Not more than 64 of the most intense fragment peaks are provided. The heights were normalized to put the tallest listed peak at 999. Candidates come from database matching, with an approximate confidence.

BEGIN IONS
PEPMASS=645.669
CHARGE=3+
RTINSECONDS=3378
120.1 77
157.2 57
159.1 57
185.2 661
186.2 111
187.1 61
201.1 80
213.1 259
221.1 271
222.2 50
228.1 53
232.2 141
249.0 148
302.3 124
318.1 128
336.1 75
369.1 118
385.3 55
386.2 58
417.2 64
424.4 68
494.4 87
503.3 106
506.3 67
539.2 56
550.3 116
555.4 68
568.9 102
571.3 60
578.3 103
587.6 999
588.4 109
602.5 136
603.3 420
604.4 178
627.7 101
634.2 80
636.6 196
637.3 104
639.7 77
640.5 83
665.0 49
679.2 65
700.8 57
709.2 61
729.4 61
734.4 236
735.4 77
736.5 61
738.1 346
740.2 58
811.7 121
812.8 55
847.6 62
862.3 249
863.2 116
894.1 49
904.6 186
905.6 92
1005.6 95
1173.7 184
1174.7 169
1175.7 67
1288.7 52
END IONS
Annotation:
* 120.1 = imm. F
* 157.2 = y1-H2O
* 185.2 = a2
* 213.1 = b2
* 232.2 = y2
* 302.3 = y5^2
* 336.1 = y9^3
* 369.1 = y3
* 494.4 = y9-H2O^2
* 503.3 = y9^2
* 506.3 = y4
* 568.9 = b16^3
* 578.3 = y11-H2O^2
* 587.6 = y11^2
* 603.3 = y5
* 604.4 = y5 M+1
* 734.4 = y6
* 735.4 = y6 M+1
* 738.1 = y14^2
* 811.7 = y15^2
* 847.6 = y7
* 862.3 = y16^2
* 904.6 = y8
* 905.6 = y8 M+1
* 1005.6 = y9
* 1173.7 = y11
* 1174.7 = y11 M+1
* 1288.7 = y12
Peptide call: IVTFSVDPATGIMPHHGR
Estimated confidence: very high
Chemical formula: C86H135N25O24S; Matched intensity: 64%; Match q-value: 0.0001; Protein match: Succinate--CoA ligase [ADP-forming] subunit beta (sucC, A0A1S1P7B2); Protein positions: 154-171; Protein's organism: Methylorubrum extorquens; Order not fixed by the main ion series: I1-V2, S5-V6, P8-A9, G17-R18

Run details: Taxon: Methylorubrum extorquens PA1. Conditions of this sample: strain: PA1; material: bacterial cells; setting: in planta (Arabidopsis thaliana phyllosphere). Cleavage enzyme: trypsin. Precursors were fragmented using HCD; instrument: Orbitrap Fusion. Fragment tolerance: 0.5 m/z.